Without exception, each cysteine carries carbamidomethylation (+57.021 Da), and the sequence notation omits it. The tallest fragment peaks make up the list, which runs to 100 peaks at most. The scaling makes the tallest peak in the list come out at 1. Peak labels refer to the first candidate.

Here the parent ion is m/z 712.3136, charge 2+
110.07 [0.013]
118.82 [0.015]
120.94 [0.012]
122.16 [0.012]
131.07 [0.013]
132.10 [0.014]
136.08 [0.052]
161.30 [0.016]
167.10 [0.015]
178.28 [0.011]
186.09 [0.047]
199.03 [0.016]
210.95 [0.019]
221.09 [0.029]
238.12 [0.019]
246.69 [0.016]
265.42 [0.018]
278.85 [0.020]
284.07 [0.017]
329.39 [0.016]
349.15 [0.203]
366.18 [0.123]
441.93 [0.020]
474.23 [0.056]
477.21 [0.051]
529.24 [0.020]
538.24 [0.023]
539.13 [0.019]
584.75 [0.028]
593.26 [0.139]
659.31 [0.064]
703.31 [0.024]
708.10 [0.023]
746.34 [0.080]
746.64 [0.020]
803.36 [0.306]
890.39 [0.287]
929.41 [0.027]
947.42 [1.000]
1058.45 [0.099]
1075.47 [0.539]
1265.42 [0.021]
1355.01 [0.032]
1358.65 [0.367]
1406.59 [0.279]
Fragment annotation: y10 947.42, y11 1075.47, y8 803.36, y9 890.39, b3 349.15, y12-18(2+) 593.26, y11-17 1058.45, y7 746.34, y6 659.31, y4 474.23, imm(Y) 136.08, b4 477.21, internal-GQ 186.09, b2 221.09, y10-18 929.41, prec-18(2+) 703.31, y11(2+) 538.24, y11-18(2+) 529.24
Putative IDs:
#1 YGQQGSGSGQSPS[Formyl]R, probability 45%
#2 YGQQGSGSGQS[Formyl]PSR, probability 40%
Same sequence; the site is what is uncertain.
Protein match: Hornerin (HRNR, Q86YZ3) | Taxon: Homo sapiens

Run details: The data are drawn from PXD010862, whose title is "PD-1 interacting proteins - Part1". This one is from Mus musculus. Recorded for this sample: material: CD4+ effector T cells; extract: Strep-Tactin affinity purification of PD-1 complexes. enzyme=trypsin. Measured on Orbitrap Fusion Lumos. Fragment m/z values are singly charged equivalents where a charge could be assigned, and as recorded otherwise.